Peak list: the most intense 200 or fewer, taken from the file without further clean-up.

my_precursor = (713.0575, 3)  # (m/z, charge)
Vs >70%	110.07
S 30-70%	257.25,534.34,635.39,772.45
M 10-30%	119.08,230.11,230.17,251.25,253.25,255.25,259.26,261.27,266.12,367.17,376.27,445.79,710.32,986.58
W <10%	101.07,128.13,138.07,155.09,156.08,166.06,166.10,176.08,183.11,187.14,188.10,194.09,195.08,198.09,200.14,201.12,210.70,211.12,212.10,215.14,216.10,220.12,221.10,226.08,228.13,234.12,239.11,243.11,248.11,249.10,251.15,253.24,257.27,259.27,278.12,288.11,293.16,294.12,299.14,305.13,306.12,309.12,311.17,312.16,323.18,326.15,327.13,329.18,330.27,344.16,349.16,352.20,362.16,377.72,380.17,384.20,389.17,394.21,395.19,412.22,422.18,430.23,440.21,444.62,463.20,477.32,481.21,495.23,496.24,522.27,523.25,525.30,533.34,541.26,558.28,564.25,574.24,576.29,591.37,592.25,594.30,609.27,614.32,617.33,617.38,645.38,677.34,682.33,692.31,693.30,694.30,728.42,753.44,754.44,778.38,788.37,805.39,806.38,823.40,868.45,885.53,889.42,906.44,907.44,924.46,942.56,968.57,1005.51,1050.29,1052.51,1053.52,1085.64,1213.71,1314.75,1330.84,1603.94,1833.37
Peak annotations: 110.07 = imm. H; 635.39 = y4; 534.34 = y3; 772.45 = y5; 266.12 = int(QH); 367.17 = b3; 986.58 = y7; 230.17 = tag ion; 230.11 = b2; 376.27 = y1; 710.32 = b6; 885.53 = y6; 754.44 = y5-H2O; 495.23 = b4; 823.40 = b7; 239.11 = b4-H2O++; 216.10 = int(NT); 349.16 = b3-H2O; 617.38 = y4-H2O; 609.27 = b5; 477.32 = y2; 906.44 = b8-H2O; 187.14 = int(TI-CO); 101.07 = imm. Q; 344.16 = int(QNT); 692.31 = b6-H2O; 128.13 = tag reporter; 805.39 = b7-H2O; 311.17 = int(NTI-H2O); 430.23 = int(NTIT); 329.18 = int(NTI); 198.09 = int(NT-H2O); 243.11 = int(QN); 481.21 = int(HQNT); 212.10 = b2-H2O; 380.17 = int(HQN); 326.15 = int(QNT-H2O); 1314.75 = y10; 693.30 = b6-NH3; 215.14 = int(TI); 251.15 = int(IH); 188.10 = int(NT-CO); 1052.51 = b9; 806.38 = b7-NH3; 228.13 = int(QV); 924.46 = b8; 1213.71 = y9; 352.20 = int(TIH); 201.12 = int(VT); 1085.64 = y8; 682.33 = a6; 576.29 = b10++; 200.14 = int(QV-CO); 592.25 = b5-NH3; 183.11 = int(VT-H2O); 968.57 = y7-H2O; 907.44 = b8-H2O isotope; 377.72 = y5-H2O++; 694.30 = b6-NH3 isotope; 496.24 = b4 isotope
Hits: {"TQHQNTITQVTIHTGTK[TMT6plex]": "99%"}
Molecular formula: C88[13C]4H154N27[15N]O30; Share of listed intensity explained: 62%; Protein: Actin related protein 2/3 complex, subunit 1A/1B (MGAL_10B050807, A0A8B6CYR1); Organism: Mytilus galloprovincialis

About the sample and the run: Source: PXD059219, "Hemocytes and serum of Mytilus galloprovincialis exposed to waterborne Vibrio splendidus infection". Species: Mytilus galloprovincialis. The sample: run type: fraction series; material: hemocytes; tmt mix: 5 control and 5 Vibrio splendidus infected pools; fraction: high pH fraction 4. enzyme=trypsin. The mass spectrometer was LTQ Orbitrap Elite.